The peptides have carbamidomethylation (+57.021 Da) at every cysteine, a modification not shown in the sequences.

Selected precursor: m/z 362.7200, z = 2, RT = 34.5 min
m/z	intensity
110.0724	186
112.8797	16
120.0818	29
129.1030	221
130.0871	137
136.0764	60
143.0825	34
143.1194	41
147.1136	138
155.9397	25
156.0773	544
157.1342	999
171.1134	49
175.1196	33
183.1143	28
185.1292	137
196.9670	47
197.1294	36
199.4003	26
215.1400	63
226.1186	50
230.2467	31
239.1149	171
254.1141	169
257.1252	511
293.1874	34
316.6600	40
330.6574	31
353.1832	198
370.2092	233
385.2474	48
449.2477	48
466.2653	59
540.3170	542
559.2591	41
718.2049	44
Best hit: AIGIITH [85%]
Modified residues: none; Chemical formula: C33H57N9O9; Error: -3.4 ppm; Bonds covered: 4 of 6; Source protein: Amyloid protein-binding protein 2 (APPBP2, Q92624); Residues: 360-366; Species: Homo sapiens
Ions assigned: imm H at 110.0724, int IG-CO at 143.1194, y1 at 156.0773, a2 at 157.1342, int IG at 171.1134, b2 at 185.1292, int IT-H2O at 197.1294, int IT at 215.1400, y2-H2O at 239.1149, y2 at 257.1252, y3 at 370.2092, int GIIT at 385.2474, y5 at 540.3170

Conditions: In terms of species, the sample is from Homo sapiens. Tandem mass spectra were obtained by HCD.